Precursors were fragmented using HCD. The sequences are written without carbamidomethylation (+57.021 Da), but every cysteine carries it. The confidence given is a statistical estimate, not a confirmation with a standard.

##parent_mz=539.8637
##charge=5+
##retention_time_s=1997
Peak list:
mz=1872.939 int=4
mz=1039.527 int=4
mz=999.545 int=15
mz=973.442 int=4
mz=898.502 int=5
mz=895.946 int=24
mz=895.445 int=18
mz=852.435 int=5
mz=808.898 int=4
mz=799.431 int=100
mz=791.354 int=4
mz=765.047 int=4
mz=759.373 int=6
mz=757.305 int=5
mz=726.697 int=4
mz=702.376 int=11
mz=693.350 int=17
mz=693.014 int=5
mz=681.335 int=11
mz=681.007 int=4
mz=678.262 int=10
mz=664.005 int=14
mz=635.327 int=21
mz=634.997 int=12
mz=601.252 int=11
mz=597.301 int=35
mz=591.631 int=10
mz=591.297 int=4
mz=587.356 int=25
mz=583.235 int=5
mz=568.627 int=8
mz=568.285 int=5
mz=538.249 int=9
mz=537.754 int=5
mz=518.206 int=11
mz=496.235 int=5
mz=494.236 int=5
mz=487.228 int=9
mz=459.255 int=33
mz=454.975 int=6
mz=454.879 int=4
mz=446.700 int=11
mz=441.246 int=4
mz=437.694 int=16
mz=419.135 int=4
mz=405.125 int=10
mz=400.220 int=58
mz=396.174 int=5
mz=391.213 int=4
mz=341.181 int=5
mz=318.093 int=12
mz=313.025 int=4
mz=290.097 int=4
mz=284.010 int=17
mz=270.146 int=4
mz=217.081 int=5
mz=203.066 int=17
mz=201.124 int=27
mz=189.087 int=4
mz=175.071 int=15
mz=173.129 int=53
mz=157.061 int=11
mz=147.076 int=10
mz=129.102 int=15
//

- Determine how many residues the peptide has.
  26 residues long.

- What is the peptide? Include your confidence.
  - LSSDDTSSLSSNHDHLTVPDKPAGSK | secure, 99%

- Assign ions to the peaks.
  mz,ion
459.255,y5
587.356,y6
702.376,y7
799.431,y8
400.220,y8 2+
898.502,y9
999.545,y10
568.285,y16 3+
895.445,y17 2+
597.301,y17 3+
634.997,y18 3+
664.005,y19 3+
693.014,y20 3+
726.697,y21 3+
765.047,y22 3+
201.124,b2
518.206,b5
129.102,y1-H2O
441.246,y5-H2O
391.213,y8-H2O 2+
270.146,b3-H2O
601.252,b6-H2O
173.129,a2
147.076,internal-SS-CO
157.061,internal-SS-H2O
175.071,internal-SS
189.087,internal-TS
203.066,internal-SD
217.081,internal-DT
290.097,internal-SSD
318.093,internal-SDD
341.181,internal-PDK
405.125,internal-SSDD
635.327,y18 3+ M+1
895.946,y17 2+ M+1

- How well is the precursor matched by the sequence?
  m/z calculated: 539.8619. Resulting error: +3.3 ppm.

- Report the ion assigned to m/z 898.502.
  m/z 898.502 is labelled y9, which refers to the last 9 residues (VPDKPAGSK), charge 1+.